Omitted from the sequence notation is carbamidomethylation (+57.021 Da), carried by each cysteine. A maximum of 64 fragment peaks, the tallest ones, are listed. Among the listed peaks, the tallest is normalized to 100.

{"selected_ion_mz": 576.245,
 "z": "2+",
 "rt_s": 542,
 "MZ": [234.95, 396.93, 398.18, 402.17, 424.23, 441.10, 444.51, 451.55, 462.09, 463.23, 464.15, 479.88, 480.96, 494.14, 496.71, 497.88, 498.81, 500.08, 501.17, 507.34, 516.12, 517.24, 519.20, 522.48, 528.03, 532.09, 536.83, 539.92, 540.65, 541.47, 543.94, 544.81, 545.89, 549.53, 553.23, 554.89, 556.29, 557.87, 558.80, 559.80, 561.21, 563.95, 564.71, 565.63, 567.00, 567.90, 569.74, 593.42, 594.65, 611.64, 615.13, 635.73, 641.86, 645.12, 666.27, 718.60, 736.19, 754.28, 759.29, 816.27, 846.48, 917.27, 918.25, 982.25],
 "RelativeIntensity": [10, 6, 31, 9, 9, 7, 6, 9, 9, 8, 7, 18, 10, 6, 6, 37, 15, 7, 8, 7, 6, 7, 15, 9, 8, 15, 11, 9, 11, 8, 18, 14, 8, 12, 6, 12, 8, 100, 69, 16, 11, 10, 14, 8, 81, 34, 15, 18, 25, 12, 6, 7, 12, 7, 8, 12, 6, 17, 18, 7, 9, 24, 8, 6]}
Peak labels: precursor-H2O²⁺ 567.00, y4 398.18, y10 917.27, y8 759.29, b8 754.28, b6-H2O 519.20, b2 234.95, y9 846.48, y10 isotope 918.25, y6 615.13, b8-H2O 736.19
Match: SM[+15.9949]ASGSGCPPGK (99%)
Modified residues: oxidation on M2 | Calculated monoisotopic mass: 1150.4747 Da | Matched intensity: 23% | Precursor neutral mass: 1150.475 Da

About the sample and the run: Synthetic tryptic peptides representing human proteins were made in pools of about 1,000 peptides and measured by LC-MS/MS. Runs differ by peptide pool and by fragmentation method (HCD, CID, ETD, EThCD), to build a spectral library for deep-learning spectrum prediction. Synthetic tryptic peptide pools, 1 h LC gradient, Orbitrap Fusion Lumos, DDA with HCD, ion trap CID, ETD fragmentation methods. The sample: run type: standard; material: synthetic tryptic peptide pool. The technique used to fragment the peptides was CID. Fragment m/z values are accurate only to about 0.5. The peptides are synthetic standards.